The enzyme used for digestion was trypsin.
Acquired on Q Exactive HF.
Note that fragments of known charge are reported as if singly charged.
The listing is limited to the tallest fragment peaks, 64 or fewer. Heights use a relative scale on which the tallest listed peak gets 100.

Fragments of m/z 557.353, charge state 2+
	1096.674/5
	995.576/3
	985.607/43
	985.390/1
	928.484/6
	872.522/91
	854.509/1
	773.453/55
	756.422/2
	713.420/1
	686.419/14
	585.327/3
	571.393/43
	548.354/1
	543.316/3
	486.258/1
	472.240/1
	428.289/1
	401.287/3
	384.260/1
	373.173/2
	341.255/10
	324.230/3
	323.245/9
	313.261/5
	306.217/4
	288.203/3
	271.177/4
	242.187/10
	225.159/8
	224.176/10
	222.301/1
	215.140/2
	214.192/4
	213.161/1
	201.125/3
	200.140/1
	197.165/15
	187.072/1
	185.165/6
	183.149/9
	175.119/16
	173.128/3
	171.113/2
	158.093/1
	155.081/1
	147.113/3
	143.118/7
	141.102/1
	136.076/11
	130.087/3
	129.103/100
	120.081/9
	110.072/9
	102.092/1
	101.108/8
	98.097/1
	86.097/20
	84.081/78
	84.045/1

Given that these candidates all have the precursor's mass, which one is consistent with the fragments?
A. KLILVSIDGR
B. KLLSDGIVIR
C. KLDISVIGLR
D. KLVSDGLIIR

The answer is D. Tally of matched b and y ions: 4 for A, 5 for B, 5 for C and 13 for D.

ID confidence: almost certain, 99%
Peak annotations:
- 175.119: y1
- 288.203: y2
- 401.287: y3
- 571.393: y5
- 686.419: y6
- 773.453: y7
- 872.522: y8
- 985.607: y9
- 242.187: b2
- 341.255: b3
- 428.289: b4
- 543.316: b5
- 713.420: b7
- 158.093: y1-NH3
- 271.177: y2-NH3
- 384.260: y3-NH3
- 756.422: y7-NH3
- 854.509: y8-H2O
- 224.176: b2-H2O
- 225.159: b2-NH3
- 323.245: b3-H2O
- 324.230: b3-NH3
- 101.108: a1
- 214.192: a2
- 313.261: a3
- 548.354: parent-H2O++
- 143.118: int GL-CO
- 171.113: int GL
- 185.165: int LV-CO
- 213.161: int LV
- 373.173: int SDGL
- 84.081: immonium K-NH3
- 86.097: immonium L/I